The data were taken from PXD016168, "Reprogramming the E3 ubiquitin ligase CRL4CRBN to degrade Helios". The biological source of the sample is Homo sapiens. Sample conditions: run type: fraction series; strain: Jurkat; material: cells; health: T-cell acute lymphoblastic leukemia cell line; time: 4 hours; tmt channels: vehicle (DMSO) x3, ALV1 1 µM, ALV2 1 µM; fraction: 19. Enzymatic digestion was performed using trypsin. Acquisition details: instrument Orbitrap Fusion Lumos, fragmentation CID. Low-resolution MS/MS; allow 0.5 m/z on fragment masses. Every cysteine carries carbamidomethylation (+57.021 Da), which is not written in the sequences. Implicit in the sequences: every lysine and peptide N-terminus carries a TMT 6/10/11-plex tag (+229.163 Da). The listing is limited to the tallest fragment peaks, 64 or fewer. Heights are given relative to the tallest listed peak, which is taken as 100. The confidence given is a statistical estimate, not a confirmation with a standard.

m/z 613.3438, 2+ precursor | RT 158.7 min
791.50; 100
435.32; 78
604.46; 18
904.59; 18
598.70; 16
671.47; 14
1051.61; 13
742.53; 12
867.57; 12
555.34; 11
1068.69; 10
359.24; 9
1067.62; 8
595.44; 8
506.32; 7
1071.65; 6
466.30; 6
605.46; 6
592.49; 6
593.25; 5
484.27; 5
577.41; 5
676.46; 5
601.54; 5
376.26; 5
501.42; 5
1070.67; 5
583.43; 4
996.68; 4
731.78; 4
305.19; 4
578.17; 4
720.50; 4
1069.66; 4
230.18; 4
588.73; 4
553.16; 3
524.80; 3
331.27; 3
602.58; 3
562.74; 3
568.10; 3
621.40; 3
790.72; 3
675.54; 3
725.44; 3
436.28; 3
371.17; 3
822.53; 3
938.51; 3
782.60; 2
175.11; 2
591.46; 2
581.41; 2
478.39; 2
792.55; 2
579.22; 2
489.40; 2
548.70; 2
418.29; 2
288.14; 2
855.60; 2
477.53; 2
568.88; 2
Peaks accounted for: y(1) +R = 175.11, y(3) +IF = 435.32, y(5) +AD = 621.40, y(6) +V = 720.50, y(7) +F = 867.57, b(1) +E = 359.24, b(2) +F = 506.32, b(3) +V = 605.46, b(4) +A = 676.46, b(5) +D = 791.50, b(6) +I = 904.59, b(7) +F = 1051.61, y(2)-NH3 = 305.19, y(3)-NH3 = 418.29, a(1) = 331.27, a(2) = 478.39, a(3) = 577.41, parent-H2O 2+ = 604.46, y(3) iso1 = 436.28, b(5) iso1 = 792.55
Hits:
1. EFVADIFR - 0.99
Modified residues: only the fixed ones
Elemental formula: C55[13C]4H89N12[15N]O15
Calculated monoisotopic mass: 1224.6706 Da
Precursor error: +2.0 ppm
Matched intensity: 59%
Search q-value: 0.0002
From protein: DDB1- and CUL4-associated factor 15 (DCAF15, Q66K64)
Position in protein: 322-329
Order not shown by the fragments: none